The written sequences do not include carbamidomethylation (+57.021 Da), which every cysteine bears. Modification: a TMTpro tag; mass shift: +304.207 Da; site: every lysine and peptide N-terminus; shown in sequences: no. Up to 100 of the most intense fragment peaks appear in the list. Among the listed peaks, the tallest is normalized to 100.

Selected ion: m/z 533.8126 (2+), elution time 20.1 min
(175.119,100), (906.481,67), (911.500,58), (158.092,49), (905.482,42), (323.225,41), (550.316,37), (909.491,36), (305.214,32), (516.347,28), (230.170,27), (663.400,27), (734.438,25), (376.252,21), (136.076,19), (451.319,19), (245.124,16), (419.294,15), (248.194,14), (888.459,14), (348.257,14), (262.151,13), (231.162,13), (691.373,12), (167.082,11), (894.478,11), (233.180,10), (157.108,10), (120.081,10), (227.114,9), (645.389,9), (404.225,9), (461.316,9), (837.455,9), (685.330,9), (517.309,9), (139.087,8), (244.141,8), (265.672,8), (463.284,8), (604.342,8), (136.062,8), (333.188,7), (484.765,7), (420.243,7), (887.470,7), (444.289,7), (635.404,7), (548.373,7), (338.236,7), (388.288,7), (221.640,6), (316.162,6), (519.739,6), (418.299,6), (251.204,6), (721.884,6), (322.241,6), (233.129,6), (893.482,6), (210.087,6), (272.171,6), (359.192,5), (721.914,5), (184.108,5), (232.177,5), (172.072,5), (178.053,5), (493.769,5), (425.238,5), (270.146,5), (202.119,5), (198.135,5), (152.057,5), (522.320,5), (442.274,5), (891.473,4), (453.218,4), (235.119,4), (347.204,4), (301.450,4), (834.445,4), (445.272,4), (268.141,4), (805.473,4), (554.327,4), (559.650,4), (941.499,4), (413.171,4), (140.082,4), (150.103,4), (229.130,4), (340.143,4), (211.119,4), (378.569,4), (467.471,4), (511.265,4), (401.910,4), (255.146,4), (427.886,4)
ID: ASSIAASR
Posterior probability: 0.50
Other candidates: ASSLAASR [0.50]
Leucine and isoleucine cannot be told apart here.
Measured neutral mass: 1065.611 Da
Peak identities for the first candidate: 157.11 (y1-H2O), 158.09 (y1-NH3), 175.12 (y1), 244.14 (y2-H2O), 245.12 (y2-NH3), 262.15 (y2), 305.21 (cleaved tag), 316.16 (y3-NH3), 333.19 (y3), 348.26 (a1), 359.19 (internal-SSIA), 376.25 (b1), 404.23 (y4), 445.27 (b2-H2O), 463.28 (b2), 517.31 (y5), 522.32 (a3), 550.32 (b3), 604.34 (y6), 635.40 (a4), 645.39 (b4-H2O), 663.40 (b4), 691.37 (y7), 734.44 (b5), 805.47 (b6)

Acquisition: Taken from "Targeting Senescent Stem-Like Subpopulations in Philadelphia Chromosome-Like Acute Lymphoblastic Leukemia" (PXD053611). The sample was sourced from Mus musculus. Experimental condition: run type: fraction series; material: leukemia cells from xenograft; health: CRLF2-rearranged Ph-like B-cell acute lymphoblastic leukemia; treatment: ruxolitinib in vivo; extract: TiO2 phosphopeptide enrichment; mixed channels: ruxolitinib 0, 3, 7, 28, 56 days in two xenograft models; fraction: 18. Proteins were cut into peptides with trypsin. Instrument and fragmentation method: Q Exactive HF, HCD.